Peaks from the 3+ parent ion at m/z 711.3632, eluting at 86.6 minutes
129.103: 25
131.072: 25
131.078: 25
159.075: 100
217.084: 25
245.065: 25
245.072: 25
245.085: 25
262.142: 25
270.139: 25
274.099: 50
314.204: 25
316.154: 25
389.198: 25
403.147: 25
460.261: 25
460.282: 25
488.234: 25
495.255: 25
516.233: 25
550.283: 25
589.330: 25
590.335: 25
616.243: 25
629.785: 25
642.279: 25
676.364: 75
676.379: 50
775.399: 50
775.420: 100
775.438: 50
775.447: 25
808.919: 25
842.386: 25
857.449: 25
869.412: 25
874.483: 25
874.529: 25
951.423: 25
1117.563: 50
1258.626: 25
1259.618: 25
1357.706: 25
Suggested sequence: SADELEELKNEVVSEVVDK [confident]
Theoretical neutral mass: 2131.0532 Da; Precursor error: +6.8 ppm; Intensity explained: 50%; Termini: one end was not made by the enzyme; Stretches of unproven order: S1-A2, E6-K9, N10-E11, D18-K19
Fragment assignments:
ion	m/z
b2	159.075
y7	775.420
y6	676.364
b3	274.099
y10	1117.563
y1-H2O	129.103
int(SE)	217.084
y2	262.142
b4	403.147
y4	460.282
a5	488.234
b5	516.233
y10-H2O^2	550.283
y5	589.330
b11^2	629.785
y14^2	808.919
y8-NH3	857.449
y8	874.483

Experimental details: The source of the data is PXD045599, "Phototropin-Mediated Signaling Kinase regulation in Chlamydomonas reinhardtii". Organism: Chlamydomonas reinhardtii. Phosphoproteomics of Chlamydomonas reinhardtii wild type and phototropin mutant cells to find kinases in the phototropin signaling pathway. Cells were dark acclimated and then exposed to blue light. Proteolysis was carried out with trypsin. Instrument used: TripleTOF 5600.